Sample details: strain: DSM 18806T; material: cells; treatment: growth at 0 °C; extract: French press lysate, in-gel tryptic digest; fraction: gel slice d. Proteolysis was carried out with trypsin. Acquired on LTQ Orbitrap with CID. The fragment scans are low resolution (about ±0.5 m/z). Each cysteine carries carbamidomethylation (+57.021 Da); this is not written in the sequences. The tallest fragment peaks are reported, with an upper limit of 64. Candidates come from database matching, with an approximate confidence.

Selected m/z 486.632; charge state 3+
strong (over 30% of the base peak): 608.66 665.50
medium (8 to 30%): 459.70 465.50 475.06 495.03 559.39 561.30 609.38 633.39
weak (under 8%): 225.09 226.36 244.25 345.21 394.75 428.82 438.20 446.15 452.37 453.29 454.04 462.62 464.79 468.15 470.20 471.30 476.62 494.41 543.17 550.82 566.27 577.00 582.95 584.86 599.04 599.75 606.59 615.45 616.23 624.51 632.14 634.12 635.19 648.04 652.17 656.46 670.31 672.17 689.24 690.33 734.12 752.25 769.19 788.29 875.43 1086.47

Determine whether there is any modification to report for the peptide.
Yes, the peptide has oxidation on M10.

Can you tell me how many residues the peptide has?
13 amino acid residues.

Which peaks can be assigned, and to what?
* 244.25 = y2
* 345.21 = y6(2+)
* 453.29 = b4-17
* 470.20 = b4
* 471.30 = b4 M+1
* 495.03 = y9(2+)
* 559.39 = y10(2+)
* 561.30 = y5
* 608.66 = y11(2+)
* 665.50 = y12(2+)
* 670.31 = b6
* 689.24 = y6
* 690.33 = y6 M+1
* 788.29 = y7
* 875.43 = y8

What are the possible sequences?
1. KLVELSVKGM(ox)LPK (prob. 0.99)

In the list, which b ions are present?
b4 and b6.

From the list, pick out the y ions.
y2, y5, y6, y7, y8, y9, y10, y11 and y12.

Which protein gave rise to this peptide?
Large ribosomal subunit protein uL13 (rplM, A0A2T5IHD5), residues 100 to 112.